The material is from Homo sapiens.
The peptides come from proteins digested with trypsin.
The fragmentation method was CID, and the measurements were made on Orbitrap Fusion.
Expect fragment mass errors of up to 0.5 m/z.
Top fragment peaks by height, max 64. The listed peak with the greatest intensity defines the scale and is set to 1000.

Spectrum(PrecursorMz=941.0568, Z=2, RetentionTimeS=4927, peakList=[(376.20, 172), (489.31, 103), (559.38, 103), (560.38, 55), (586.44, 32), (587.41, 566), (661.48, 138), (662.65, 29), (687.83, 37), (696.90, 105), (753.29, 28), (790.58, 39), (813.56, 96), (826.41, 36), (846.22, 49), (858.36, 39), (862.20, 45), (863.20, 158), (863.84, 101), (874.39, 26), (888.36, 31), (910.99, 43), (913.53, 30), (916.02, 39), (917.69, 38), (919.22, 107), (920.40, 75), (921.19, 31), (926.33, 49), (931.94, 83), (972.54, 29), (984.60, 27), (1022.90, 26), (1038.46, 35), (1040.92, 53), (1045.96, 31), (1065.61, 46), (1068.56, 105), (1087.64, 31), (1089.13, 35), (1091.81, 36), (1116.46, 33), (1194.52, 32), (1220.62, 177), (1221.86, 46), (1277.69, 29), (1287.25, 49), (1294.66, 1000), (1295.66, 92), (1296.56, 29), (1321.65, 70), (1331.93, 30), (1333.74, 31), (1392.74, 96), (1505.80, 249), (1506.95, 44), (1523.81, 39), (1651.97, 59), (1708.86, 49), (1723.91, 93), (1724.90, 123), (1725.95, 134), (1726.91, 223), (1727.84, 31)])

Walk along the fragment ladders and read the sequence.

Precursor: m/z 941.0568; charge: 2+; neutral mass: 1880.099 Da.

y fragments, read from the C-terminus, starting with one water and one proton (19.018):
y1 376.20: +357.18 = K(+229.16)
y2 489.31: +113.11 = L/I
y3 560.38: +71.07 = A
y4 661.48: +101.10 = T
y5 790.58: +129.10 = E
y7 1068.56: +277.98 = a gap (could be D + Y, or F + M, or M + M(+15.99), in either order)
y9 1294.66: +226.10 = a gap (could be E + P, or L/I + L/I, in either order)
How far from the last y ion to MH+? 586.45 = K(+229.16) with the terminal +229.16

Reading from the N-terminal end, the b series starts at a proton (1.007):
b1 587.41: +586.40 = K(+229.16) with the terminal +229.16
b3 813.56: +226.15 = a gap (could be E + P, or L/I + L/I, in either order)
b 1220.62: +407.06 = an unassigned stretch
b 1321.65: +101.03 = T
b 1392.74: +71.09 = A
b 1505.80: +113.06 = L/I
Last b -> MH+ - H2O (whole peptide): 357.30 = K(+229.16)

Partial sequence: [TMT6plex]-K[TMT6plex](226.15 Da)(277.98 Da)ETALK[TMT6plex]. L stands for leucine or isoleucine, which have the same mass.

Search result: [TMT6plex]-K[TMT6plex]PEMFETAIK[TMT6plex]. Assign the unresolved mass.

The gap of 226.15 is PE, calculated 226.095.
The gap of 277.98 is MF, calculated 278.109.
The whole peptide comes to 1880.105 Da, against 1880.099 measured.

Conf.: 99%
Peak assignments: 376.20 [y1], 489.31 [y2], 559.38 [a1], 560.38 [y3], 587.41 [b1], 661.48 [y4], 662.65 [y4 isotope], 696.90 [b8++], 790.58 [y5], 813.56 [b3], 931.94 [p-H2O++], 1068.56 [y7], 1220.62 [b6], 1277.69 [y9-NH3], 1294.66 [y9], 1295.66 [y9 isotope], 1321.65 [b7], 1392.74 [b8], 1505.80 [b9], 1506.95 [b9 isotope]